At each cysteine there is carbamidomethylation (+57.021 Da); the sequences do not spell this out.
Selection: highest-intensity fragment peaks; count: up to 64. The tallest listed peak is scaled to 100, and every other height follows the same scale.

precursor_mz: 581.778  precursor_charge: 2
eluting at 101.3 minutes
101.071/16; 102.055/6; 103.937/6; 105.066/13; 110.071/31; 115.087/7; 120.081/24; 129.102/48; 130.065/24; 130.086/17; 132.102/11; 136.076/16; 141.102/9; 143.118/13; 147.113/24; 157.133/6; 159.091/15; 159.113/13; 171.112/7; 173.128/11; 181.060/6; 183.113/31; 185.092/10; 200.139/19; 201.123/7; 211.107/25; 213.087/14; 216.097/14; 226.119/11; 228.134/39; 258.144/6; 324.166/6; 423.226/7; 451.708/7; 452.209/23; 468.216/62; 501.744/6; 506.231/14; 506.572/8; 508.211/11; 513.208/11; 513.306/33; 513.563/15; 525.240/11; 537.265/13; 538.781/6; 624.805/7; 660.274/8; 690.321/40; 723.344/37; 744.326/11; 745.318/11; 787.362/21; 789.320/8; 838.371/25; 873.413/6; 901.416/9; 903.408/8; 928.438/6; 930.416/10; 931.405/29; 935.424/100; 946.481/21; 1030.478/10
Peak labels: 147.113 = y(1), 423.226 = y(3), 537.265 = y(4), 723.344 = y(5), 838.371 = y(6), 935.424 = y(7), 468.216 = y(7)(2+), 525.240 = y(8)(2+), 228.134 = b(2), 129.102 = y(1)-18, 130.086 = y(1)-17, 258.144 = y(2)-18, 211.107 = b(2)-17, 200.139 = a(2), 513.208 = NPDW internal, 660.274 = PDWNF internal, 789.320 = PDWNFE internal, 102.055 = immonium E, 120.081 = immonium F, 159.091 = immonium W
Top hit: INPDWNFEK (99%)
Modified residues: none
Chemical formula: C54H75N13O16
Monoisotopic mass: 1161.5455 Da
Matched intensity: 46%
Bond coverage: 7 of 8
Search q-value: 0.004
Species: Homo sapiens
Neutral mass: 1161.541 Da
Residues the ladder does not order: F7-E8

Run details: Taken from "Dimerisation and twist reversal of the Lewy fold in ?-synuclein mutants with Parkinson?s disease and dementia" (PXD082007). The sample analysed here came from Homo sapiens. Recorded for this sample: material: brain; extract: sarkosyl-insoluble fraction; method: label-free LC-MS/MS, Q Exactive Plus. Digestion: trypsin. The spectra were recorded with HCD fragmentation.